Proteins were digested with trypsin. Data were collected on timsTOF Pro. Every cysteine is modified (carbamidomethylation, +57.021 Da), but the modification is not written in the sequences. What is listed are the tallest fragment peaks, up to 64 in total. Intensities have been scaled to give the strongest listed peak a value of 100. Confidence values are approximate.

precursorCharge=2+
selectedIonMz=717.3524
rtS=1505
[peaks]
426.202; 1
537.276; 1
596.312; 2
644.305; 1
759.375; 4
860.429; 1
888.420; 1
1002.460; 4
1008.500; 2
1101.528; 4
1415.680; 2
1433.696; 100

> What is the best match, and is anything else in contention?
GRPDGLYENVADK
Conf.: confident, 99%

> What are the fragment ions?
prec at 1433.696 | b9 at 1002.460 | b10 at 1101.528 | b7 at 759.375 | b6 at 596.312 | y9 at 1008.500 | b12 2+ at 644.305 | b8 at 888.420 | b4 at 426.202 | a8 at 860.429

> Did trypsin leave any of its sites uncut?
Missed cleavages: none.

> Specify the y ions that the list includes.
y9.

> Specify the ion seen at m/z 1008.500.
m/z 1008.500 is y9: the last 9 residues (GLYENVADK), charge 1+.

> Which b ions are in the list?
b4, b6, b7, b8, b9, b10 and b12.